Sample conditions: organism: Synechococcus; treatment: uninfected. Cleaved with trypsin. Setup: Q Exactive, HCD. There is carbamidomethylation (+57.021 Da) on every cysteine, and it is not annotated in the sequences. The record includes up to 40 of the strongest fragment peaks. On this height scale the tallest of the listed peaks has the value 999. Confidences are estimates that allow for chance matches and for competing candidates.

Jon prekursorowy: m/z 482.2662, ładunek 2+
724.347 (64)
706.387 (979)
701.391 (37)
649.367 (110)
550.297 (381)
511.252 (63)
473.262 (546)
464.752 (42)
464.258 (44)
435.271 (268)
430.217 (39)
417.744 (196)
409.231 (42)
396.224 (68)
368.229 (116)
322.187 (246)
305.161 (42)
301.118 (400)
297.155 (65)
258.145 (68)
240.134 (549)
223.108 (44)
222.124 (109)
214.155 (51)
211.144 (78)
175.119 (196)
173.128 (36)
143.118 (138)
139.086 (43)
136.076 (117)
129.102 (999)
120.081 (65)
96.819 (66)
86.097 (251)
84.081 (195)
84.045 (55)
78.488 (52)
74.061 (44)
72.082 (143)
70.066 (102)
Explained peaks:
| m/z | ion |
|---|---|
| 175.119 | y1+ |
| 322.187 | y2+ |
| 435.271 | y3+ |
| 550.297 | y4+ |
| 649.367 | y5+ |
| 706.387 | y6+ |
| 417.744 | y7++ |
| 258.145 | b2+ |
| 305.161 | y2-NH3+ |
| 409.231 | y7-NH3++ |
| 240.134 | b2-H2O+ |
| 297.155 | b3-H2O+ |
| 396.224 | b4-H2O+ |
| 511.252 | b5-H2O+ |
| 473.262 | precursor-H2O++ |
| 72.082 | V immonium |
| 84.045 | E-H2O immonium |
| 84.081 | K-NH3 immonium |
| 86.097 | L/I immonium |
| 120.081 | F immonium |
Interpretation: EKGVDIFR (99%)
Backbone bonds with an ion: 7 of 7
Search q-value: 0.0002
Measured neutral mass: 962.518 Da